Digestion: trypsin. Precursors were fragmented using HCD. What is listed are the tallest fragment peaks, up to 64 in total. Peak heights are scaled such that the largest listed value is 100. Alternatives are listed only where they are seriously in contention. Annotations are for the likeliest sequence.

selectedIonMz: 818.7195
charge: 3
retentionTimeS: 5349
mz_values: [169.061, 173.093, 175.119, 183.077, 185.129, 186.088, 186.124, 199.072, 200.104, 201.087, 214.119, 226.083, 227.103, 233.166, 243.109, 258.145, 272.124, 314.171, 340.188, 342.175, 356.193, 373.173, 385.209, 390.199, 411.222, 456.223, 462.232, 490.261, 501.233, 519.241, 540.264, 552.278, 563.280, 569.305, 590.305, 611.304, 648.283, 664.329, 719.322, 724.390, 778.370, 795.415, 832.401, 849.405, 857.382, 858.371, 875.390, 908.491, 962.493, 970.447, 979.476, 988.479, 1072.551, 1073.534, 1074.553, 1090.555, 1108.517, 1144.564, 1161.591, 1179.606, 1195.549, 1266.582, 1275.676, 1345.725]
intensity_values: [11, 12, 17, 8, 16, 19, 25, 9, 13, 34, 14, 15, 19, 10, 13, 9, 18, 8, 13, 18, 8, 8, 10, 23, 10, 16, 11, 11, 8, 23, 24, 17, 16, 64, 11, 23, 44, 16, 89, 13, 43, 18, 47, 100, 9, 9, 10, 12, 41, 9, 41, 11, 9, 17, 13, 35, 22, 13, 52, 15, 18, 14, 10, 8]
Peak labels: b2-NH3 = 169.06, b2 = 186.09, y2-H2O = 258.15, internal AEA = 272.12, internal LAE = 314.17, y3-NH3 = 373.17, internal LAEA = 385.21, y3 = 390.20, y4-H2O = 501.23, y4 = 519.24, y5 = 648.28, y6 = 719.32, y7 = 832.40, b8-H2O = 857.38, b8-NH3 = 858.37, b8 = 875.39, y8 = 979.48, b9 = 988.48, y9 = 1108.52, y10 = 1195.55, y11 = 1266.58
Matches:
1) ANWDSTSLLAEASEFIAEENEK (confidence 0.99)
Mods: none
Matched intensity: 34%
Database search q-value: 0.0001
Measured neutral mass: 2453.137 Da